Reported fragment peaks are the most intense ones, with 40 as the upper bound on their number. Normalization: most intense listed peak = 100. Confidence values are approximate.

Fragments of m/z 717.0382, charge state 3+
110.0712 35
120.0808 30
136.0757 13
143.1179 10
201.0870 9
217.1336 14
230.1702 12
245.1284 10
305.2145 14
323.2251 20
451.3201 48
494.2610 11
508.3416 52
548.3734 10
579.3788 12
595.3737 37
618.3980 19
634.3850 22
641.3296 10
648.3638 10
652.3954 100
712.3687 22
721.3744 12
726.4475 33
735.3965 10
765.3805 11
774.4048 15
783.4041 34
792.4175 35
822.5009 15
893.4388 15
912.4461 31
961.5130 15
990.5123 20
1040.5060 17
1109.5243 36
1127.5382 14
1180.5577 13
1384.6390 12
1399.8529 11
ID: FPPGLEAAEQSAEGLGSGK[+304.2071]
Reliability: 0.98
Backbone bonds with an ion: 13 of 18; Order taken from the database: F1-P2, P3-E6, A12-E13
Assigned peaks: imm F (120.0808), internal EA (201.0870), a2 (217.1336), b2 (245.1284), intact tag (305.2145), y1 (451.3201), internal PPGLE (494.2610), y2 (508.3416), y3 (595.3737), y4-18 (634.3850), b6 (641.3296), y4 (652.3954), b7 (712.3687), b8 (783.4041), y6 (822.5009), b9 (912.4461), b10 (1040.5060), b11-18 (1109.5243), b11 (1127.5382), b12-18 (1180.5577), b14 (1384.6390)

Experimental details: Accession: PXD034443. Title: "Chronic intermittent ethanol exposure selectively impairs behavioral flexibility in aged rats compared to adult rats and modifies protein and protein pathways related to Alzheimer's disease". Organism(s): Rattus norvegicus. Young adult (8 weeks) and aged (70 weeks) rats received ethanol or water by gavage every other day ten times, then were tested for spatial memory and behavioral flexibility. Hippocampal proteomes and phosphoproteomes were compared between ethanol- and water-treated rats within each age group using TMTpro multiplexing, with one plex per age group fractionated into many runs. The sample: material: hippocampus; time: young adult (8 weeks old at start); tmt mix: ethanol gavage and water gavage rats; fraction: 15. Digestion enzyme: trypsin. The peptides were measured on Q Exactive HF.